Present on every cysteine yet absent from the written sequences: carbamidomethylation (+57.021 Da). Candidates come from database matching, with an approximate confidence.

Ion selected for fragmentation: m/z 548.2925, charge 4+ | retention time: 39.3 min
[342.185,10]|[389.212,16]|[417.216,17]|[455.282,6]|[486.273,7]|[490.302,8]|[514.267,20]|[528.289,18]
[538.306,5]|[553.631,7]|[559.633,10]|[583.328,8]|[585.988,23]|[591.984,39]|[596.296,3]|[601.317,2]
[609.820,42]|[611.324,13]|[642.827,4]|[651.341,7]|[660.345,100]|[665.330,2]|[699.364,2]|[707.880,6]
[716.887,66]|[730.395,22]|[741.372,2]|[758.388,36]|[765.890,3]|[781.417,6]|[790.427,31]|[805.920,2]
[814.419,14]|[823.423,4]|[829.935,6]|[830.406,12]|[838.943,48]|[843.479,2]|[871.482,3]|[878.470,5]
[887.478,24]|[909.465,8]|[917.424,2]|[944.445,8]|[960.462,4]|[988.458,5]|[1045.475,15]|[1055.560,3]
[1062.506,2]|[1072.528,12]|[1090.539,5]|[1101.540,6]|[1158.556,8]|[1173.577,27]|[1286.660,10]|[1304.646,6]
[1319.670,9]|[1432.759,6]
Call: YGPVPPFLTYFRFDSAGKK (0.90)
Calculated mass: 2189.1310 Da; Mass error: +4.5 ppm; Intensity explained: 73%; Bond coverage: 8 of 18; Observed mass: 2189.141 Da; Stretches of unproven order: Y1-V4, F11-D14, S15-K19
Annotated peaks: 342.185 PPF internal; 417.216 b4; 486.273 a5; 490.302 y5; 514.267 b5; 528.289 y9^2; 538.306 PVPPF internal; 559.633 y14^3; 583.328 a6; 591.984 y15^3; 601.317 y10-NH3^2; 609.820 y10^2; 611.324 b6; 651.341 y11-H2O^2; 660.345 y11^2; 707.880 y12-H2O^2; 716.887 y12^2; 730.395 a7; 758.388 b7; 781.417 y13-H2O^2; 790.427 y13^2; 829.935 y14-H2O^2; 838.943 y14^2; 843.479 a8; 871.482 b8; 878.470 y15-H2O^2; 887.478 y15^2; 1055.560 y9; 1319.670 y11; 1432.759 y12

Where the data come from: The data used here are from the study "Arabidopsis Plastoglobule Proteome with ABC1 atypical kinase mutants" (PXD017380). Taxon: Arabidopsis thaliana. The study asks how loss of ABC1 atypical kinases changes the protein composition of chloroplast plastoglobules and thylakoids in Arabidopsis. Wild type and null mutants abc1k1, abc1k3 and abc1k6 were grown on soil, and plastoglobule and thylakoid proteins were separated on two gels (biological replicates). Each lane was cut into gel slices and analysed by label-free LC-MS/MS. Experimental condition: strain: Col-0; time: 2.5 weeks growth; medium: soil, 16 hour photoperiod. The proteins underwent trypsin digestion. The spectra were recorded on Q Exactive.